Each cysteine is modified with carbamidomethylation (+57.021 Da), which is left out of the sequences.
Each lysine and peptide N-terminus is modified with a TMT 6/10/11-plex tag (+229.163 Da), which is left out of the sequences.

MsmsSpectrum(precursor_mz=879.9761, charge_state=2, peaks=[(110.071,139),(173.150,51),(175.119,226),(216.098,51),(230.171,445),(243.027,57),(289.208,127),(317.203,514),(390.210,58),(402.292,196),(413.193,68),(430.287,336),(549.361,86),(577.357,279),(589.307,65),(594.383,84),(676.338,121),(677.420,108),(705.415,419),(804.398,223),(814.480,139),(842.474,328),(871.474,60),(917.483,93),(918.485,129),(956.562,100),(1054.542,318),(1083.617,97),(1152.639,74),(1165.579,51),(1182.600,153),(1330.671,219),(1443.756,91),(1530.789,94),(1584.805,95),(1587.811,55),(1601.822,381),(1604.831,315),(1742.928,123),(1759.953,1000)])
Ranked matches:
* SIFQHIQSAQSQR (confidence 0.99)
PTMs: only the fixed ones; Theoretical neutral mass: 1757.9376 Da; Share of listed intensity explained: 62%; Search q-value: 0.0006; Protein: Thyroid hormone receptor-associated protein 3 (THRAP3, Q9Y2W1); Location: 609-621; Precursor neutral mass: 1757.938 Da
Identified fragments: 175.119 y1 | 390.210 y3 | 589.307 y5 | 676.338 y6 | 804.398 y7 | 917.483 y8 | 1054.542 y9 | 1182.600 y10 | 317.203 b1 | 430.287 b2 | 577.357 b3 | 705.415 b4 | 842.474 b5 | 1083.617 b7 | 1165.579 y10-NH3 | 1152.639 b8-H2O | 289.208 a1 | 402.292 a2 | 549.361 a3 | 677.420 a4 | 814.480 a5 | 216.098 int. QS | 413.193 int. FQH | 110.071 imm H | 230.171 whole tag

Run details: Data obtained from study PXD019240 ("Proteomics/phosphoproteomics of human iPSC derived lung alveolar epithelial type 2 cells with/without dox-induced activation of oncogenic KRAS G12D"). Origin (species): Homo sapiens. The sample: strain: iPSC line with NKX2-1 GFP and SFTPC tdTomato reporters; material: iPSC-derived alveolar epithelial type 2 cells; genotype: doxycycline-inducible KRAS G12D in AAVS1; extract: whole proteome; tmt mix: doxycycline vs vehicle. The digest was prepared with trypsin. Recorded on Q Exactive HF-X. The peak lists were processed by MaxQuant, which moves fragments of known charge to their 1+ m/z.